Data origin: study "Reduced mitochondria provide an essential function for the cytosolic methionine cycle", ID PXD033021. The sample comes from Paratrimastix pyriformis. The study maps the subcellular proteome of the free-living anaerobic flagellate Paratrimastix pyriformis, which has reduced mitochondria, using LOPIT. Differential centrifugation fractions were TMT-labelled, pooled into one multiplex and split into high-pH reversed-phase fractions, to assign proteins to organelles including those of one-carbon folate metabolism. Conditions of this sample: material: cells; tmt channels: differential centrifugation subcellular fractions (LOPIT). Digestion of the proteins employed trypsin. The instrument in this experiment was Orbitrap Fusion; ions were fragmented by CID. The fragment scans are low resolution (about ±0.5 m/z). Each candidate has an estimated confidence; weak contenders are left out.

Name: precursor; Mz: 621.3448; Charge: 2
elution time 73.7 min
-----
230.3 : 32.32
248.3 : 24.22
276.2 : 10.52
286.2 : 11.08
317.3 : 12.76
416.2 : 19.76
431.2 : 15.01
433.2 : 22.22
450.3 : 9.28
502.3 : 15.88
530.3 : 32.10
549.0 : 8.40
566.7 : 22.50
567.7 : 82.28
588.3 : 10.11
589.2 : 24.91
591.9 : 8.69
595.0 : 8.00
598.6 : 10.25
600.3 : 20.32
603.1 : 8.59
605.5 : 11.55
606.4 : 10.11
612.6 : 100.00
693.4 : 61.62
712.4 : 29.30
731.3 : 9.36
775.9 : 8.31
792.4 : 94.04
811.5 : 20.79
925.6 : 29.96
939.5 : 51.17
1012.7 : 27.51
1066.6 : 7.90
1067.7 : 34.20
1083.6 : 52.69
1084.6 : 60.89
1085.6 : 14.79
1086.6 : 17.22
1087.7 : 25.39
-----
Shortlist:
- [TMT6plex]-SNVYVFQR - very strong, 99%
PTMs: a TMT 6/10/11-plex tag on the N-terminus
Elemental formula: C54[13C]4H89N14[15N]O15
Calculated mass: 1240.6767 Da
Mass error: -1.3 ppm
Protein match: Mannosyl-oligosaccharide glucosidase (PAPYR_18, A0ABQ8UWK2)
Location: 242-249
Species: Paratrimastix pyriformis
Neutral mass: 1240.675 Da
Peak assignments:
286.2  y_2-17
317.3  b_1
431.2  b_2
433.2  y_3-17
450.3  y_3
502.3  a_3
530.3  b_3
612.6  precursor-18(2+)
693.4  b_4
712.4  y_5
792.4  b_5
811.5  y_6
925.6  y_7
939.5  b_6
1067.7  b_7